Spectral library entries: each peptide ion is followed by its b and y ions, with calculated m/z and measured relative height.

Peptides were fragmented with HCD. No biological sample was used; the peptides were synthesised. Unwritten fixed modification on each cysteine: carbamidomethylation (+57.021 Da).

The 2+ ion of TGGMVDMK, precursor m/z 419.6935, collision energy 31
147.113 [65] (y1)
159.076 [78] (b2)
216.098 [40] (b3)
278.153 [92] (y2)
312.148 [5] (y5++)
340.659 [1] (y6++)
347.138 [14] (b4)
393.180 [31] (y3)
446.207 [2] (b5)
492.249 [31] (y4)
561.234 [3] (b6)
623.289 [16] (y5)
680.311 [71] (y6)
737.332 [100] (y7)

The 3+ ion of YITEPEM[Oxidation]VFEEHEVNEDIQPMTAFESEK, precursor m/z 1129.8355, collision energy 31
147.113 [6] (y1)
182.097 [1] (y3++)
276.155 [3] (y2)
277.155 [68] (b2)
363.187 [16] (y3)
378.202 [34] (b3)
471.715 [2] (y8++)
492.230 [14] (y4)
507.245 [17] (b4)
520.242 [11] (y9++)
604.298 [1] (b5)
639.298 [19] (y5)
698.327 [2] (y12++)
710.336 [18] (y6)
761.332 [1] (b12++)
762.848 [4] (y13++)
811.383 [12] (y7)
825.853 [1] (b13++)
932.409 [3] (b15++)
979.444 [3] (b8)
1002.454 [1] (y17++)
1039.476 [100] (y9)
1167.535 [14] (y10)
1205.031 [7] (y20++)
1255.555 [1] (b10)
1280.619 [5] (y11)
1328.083 [1] (y22++)
1339.585 [2] (b22++)
1395.646 [4] (y12)
1441.131 [29] (y24++)
1505.652 [5] (y25++)
1524.689 [8] (y13)
1556.176 [7] (y26++)
1556.676 [19] (b26++)
1638.732 [6] (y14)
1650.699 [1] (b13)
1737.800 [4] (y15)
1866.843 [1] (y16)

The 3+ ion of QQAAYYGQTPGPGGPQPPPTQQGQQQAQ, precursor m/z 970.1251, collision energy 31
147.076 [78] (y1)
218.114 [32] (y2)
257.124 [42] (b2)
328.162 [47] (b3)
346.172 [13] (y3)
399.199 [3] (b4)
474.231 [2] (y4)
562.262 [3] (b5)
725.325 [20] (b6)
782.347 [7] (b7)
910.405 [14] (b8)
1011.453 [14] (b9)
1113.528 [6] (y10)
1165.527 [8] (b11)
1210.581 [16] (y11)
1307.634 [100] (y12)
1601.734 [5] (b16)

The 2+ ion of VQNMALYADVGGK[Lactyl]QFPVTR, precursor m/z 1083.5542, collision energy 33
175.119 [18] (y1)
228.134 [40] (b2)
276.167 [12] (y2)
342.177 [45] (b3)
375.235 [3] (y3)
472.288 [63] (y4)
473.218 [10] (b4)
544.255 [14] (b5)
619.356 [25] (y5)
657.339 [7] (b6)
747.415 [14] (y6)
820.402 [5] (b7)
891.439 [3] (b8)
947.531 [8] (y7)
1004.552 [25] (y8)
1061.574 [96] (y9)
1160.642 [79] (y10)
1275.669 [66] (y11)
1346.706 [92] (y12)
1509.770 [100] (y13)
1622.854 [54] (y14)
1693.891 [31] (y15)
1824.931 [6] (y16)
1938.974 [6] (y17)